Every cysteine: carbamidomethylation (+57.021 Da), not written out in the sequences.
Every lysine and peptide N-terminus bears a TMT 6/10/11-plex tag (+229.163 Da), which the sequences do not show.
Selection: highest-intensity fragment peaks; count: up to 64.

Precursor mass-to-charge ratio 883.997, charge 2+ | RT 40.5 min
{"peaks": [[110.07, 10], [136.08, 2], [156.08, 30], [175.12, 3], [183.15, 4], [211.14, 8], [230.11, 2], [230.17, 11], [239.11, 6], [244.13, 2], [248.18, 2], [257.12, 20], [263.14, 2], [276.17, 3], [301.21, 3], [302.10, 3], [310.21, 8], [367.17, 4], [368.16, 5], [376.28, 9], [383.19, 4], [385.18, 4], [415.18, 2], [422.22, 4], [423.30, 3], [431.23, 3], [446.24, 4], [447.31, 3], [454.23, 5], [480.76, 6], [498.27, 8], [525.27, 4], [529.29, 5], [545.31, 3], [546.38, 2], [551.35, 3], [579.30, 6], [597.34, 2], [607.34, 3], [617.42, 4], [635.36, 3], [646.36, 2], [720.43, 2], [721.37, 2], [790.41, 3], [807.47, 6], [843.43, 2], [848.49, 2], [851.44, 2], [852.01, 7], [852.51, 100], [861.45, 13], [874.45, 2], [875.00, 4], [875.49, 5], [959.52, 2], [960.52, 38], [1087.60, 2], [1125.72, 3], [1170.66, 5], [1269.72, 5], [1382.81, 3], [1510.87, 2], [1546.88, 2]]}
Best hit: SEVTGSAVPLVLQTH (confidence 0.99)
Modified residues: only the fixed ones
Monoisotopic mass: 1765.9777 Da
Cleavages seen: 11 of 14
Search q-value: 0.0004
Measured neutral mass: 1765.979 Da
Stretches of unproven order: S1-E2, G5-S6, P9-L10
Assigned peaks:
156.08,y1
257.12,y2
385.18,y3
498.27,y4
597.34,y5
807.47,y7
446.24,b2
545.31,b3
646.36,b4
790.41,b6
861.45,b7
960.52,b8
1170.66,b10
1269.72,b11
1382.81,b12
1510.87,b13
239.11,y2-H2O
367.17,y3-H2O
368.16,y3-NH3
875.00,parent-H2O^2+
183.15,internal PL-CO
211.14,internal PL
230.11,internal QT
310.21,internal VPL
423.30,internal PLVL
551.35,internal PLVLQ
110.07,immonium H
230.17,intact tag
875.49,parent-H2O^2+ isotope

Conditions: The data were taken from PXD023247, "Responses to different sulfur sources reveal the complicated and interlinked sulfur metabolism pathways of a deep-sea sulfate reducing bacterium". Biological source: Oceanidesulfovibrio marinus. The sample: run type: fraction series; strain: CS1; material: cells. Digestion protease: trypsin. Instrument: Q Exactive Plus, HCD.